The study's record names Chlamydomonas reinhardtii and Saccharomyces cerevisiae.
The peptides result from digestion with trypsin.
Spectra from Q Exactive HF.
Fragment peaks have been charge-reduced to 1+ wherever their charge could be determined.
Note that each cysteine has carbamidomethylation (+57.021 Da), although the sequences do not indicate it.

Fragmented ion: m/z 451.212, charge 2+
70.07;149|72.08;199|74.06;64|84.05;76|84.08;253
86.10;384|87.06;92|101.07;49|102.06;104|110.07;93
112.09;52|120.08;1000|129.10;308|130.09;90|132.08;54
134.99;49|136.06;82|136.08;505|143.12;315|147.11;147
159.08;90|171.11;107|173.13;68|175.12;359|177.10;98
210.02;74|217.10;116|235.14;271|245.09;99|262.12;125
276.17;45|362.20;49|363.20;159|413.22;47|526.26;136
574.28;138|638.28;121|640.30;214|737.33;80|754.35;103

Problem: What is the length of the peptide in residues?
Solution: 7 residues in total.

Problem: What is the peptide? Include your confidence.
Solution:
- FNNYSTR - 0.99

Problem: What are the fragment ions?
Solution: [(175.12, "y1 +R"), (276.17, "y2 +T"), (363.20, "y3 +S"), (526.26, "y4 +Y"), (640.30, "y5 +N"), (754.35, "y6 +N"), (262.12, "b2 +FN"), (245.09, "b2-NH3"), (74.06, "immonium T"), (87.06, "immonium N"), (112.09, "immonium R-NH3"), (120.08, "immonium F"), (136.08, "immonium Y")]

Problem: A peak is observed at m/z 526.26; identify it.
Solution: m/z 526.26, ion y4, the last 4 residues (YSTR), charge 1+.

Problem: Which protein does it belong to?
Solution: Metal resistance protein YCF1 (YCF1, P39109, Saccharomyces cerevisiae), residues 1274 to 1280.

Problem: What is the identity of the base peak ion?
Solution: m/z 120.08 is assigned as immonium F, that is, the immonium ion of phenylalanine.

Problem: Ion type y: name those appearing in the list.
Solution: y1, y2, y3, y4, y5 and y6.